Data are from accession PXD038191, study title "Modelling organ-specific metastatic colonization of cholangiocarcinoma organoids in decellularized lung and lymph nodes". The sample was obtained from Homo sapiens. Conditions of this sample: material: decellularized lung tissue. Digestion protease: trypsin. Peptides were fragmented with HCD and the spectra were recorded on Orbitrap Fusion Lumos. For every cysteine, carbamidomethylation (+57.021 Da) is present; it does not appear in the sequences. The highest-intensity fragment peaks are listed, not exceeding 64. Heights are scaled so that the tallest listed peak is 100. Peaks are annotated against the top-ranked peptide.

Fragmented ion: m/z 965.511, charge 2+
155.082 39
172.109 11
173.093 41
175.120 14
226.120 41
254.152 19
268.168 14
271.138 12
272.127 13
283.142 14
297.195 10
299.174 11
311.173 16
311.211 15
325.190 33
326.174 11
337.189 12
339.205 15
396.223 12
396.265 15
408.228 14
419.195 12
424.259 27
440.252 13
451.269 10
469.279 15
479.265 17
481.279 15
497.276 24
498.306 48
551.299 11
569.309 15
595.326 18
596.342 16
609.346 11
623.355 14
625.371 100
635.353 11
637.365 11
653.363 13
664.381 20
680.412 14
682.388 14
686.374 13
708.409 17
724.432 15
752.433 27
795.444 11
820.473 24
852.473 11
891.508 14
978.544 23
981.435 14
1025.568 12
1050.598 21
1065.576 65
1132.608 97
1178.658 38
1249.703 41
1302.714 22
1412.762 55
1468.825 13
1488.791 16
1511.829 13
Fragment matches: 175.120 (y1) | 664.381 (y6) | 820.473 (y8) | 891.508 (y9) | 978.544 (y10) | 1065.576 (y11) | 1178.658 (y12) | 1249.703 (y13) | 1412.762 (y14) | 1511.829 (y15) | 272.127 (b3) | 419.195 (b4) | 173.093 (a2) | 299.174 (internal AGVA)
Shortlist:
- EAAFVYAISSAGVAFAVTR (almost certain, 98%)
Calculated monoisotopic mass: 1928.9996 Da | Matched intensity: 28% | Cleavages seen: 11 of 18 | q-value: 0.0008 | Organism: Homo sapiens | Precursor neutral mass: 1929.007 Da